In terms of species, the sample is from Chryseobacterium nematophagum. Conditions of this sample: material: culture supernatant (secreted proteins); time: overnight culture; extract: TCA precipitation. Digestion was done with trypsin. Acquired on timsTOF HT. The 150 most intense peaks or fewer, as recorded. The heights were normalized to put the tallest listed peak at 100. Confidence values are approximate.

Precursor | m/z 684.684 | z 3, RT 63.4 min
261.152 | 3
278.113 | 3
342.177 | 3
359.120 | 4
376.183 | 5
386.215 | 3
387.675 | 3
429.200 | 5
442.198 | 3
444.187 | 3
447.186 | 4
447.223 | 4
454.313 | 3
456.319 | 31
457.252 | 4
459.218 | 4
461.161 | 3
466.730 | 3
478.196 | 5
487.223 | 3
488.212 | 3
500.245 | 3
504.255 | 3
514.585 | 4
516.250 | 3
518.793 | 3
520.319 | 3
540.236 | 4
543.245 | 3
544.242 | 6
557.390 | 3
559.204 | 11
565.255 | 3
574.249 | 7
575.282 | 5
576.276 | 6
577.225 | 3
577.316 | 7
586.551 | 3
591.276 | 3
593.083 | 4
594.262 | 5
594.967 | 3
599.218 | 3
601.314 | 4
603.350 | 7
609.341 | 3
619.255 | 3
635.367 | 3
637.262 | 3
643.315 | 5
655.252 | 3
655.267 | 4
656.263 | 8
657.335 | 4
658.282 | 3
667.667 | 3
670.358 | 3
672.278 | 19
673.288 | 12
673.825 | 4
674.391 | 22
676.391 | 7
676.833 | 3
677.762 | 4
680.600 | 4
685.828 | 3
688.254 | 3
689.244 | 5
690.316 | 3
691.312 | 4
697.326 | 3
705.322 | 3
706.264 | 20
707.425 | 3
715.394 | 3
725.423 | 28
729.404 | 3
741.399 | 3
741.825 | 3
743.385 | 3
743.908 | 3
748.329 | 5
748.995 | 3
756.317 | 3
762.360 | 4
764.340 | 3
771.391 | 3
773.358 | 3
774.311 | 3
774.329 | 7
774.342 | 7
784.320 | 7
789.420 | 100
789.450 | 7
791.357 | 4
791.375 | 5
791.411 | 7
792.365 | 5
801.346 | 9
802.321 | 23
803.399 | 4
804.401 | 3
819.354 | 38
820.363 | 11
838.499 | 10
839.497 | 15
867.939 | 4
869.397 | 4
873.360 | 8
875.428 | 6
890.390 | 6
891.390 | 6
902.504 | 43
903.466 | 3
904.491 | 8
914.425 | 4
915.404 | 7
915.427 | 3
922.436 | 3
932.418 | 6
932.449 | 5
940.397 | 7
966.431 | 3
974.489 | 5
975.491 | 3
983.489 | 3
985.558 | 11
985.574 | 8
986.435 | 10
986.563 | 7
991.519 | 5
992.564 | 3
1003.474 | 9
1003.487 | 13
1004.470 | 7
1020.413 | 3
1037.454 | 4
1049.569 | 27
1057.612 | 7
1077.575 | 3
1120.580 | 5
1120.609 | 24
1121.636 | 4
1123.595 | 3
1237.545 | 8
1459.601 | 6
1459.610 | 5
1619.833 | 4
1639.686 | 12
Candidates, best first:
1. IAEDENFIAFLDAM[Oxidation]PLVK, 0.99
PTMs: oxidation on M14
Chemical formula: C94H146N20O29S
Calculated monoisotopic mass: 2051.0285 Da
Explained intensity: 45%
Measured neutral mass: 2051.030 Da
Residues whose order the peaks leave open: I1-D4, E5-N6, P15-K18
Assigned peaks:
- 359.120: internal-DEN
- 429.200: b4
- 447.223: internal-AFLD
- 456.319: y4
- 457.252: internal-M[Oxidation]PLV
- 540.236: b5-H2O
- 603.350: y5
- 655.252: b6-NH3
- 672.278: b6
- 673.288: b6 isotope
- 674.391: y6
- 725.423: y7-CH4SO
- 789.420: y7
- 791.357: a7
- 801.346: b7-H2O
- 802.321: b7-NH3
- 819.354: b7
- 820.363: b7 isotope
- 902.504: y8
- 914.425: b8-H2O
- 915.404: b8-NH3
- 915.427: b8-H2O isotope
- 985.574: y9-CH4SO
- 1003.474: b9
- 1004.470: b9 isotope
- 1049.569: y9
- 1120.609: y10